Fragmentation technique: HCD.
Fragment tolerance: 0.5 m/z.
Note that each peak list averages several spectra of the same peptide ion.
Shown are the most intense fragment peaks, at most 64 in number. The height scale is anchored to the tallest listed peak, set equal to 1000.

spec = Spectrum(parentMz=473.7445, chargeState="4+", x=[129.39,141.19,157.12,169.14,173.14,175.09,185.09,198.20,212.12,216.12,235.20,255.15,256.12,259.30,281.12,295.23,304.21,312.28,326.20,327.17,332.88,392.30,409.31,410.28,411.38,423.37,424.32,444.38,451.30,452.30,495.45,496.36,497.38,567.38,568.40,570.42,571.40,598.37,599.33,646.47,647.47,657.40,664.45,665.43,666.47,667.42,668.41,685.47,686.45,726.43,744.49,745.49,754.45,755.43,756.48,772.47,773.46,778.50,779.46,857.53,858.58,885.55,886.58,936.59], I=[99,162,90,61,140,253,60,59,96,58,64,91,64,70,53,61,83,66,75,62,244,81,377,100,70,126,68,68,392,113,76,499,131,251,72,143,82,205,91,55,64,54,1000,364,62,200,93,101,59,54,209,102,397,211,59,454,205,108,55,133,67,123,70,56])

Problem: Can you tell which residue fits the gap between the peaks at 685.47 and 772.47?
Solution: The gap amounts to 87.00; the matching residue is serine (S) at residue mass 87.03.

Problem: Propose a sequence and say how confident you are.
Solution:
1) RFFFSSLAGTNPASPHR (confidence 99%)

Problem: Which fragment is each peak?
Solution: 175.09 [y1+] | 295.23 [y2-NH3+] | 304.21 [b2+] | 312.28 [y2+] | 332.88 [y6++] | 392.30 [y3-NH3+] | 409.31 [y3+] | 410.28 [y3+ 13C] | 423.37 [a3+] | 451.30 [b3+] | 452.30 [b3+ 13C] | 496.36 [y4+] | 497.38 [y4+ 13C] | 567.38 [y5+] | 568.40 [y5+ 13C] | 570.42 [a4+] | 598.37 [b4+] | 599.33 [b4+ 13C] | 646.47 [y6-H2O+] | 647.47 [y6-NH3+] | 657.40 [a5+] | 664.45 [y6+] | 665.43 [y6+ 13C] | 667.42 [b5-H2O+] | 685.47 [b5+] | 686.45 [b5+ 13C] | 744.49 [a6+] | 754.45 [b6-H2O+] | 772.47 [b6+] | 773.46 [b6+ 13C] | 778.50 [y7+] | 779.46 [y7+ 13C] | 857.53 [a7+] | 885.55 [b7+] | 886.58 [b7+ 13C] | 936.59 [y9+]

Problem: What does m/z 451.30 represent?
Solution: The signal at m/z 451.30 is annotated b3+: the first 3 residues (RFF), charge 1+.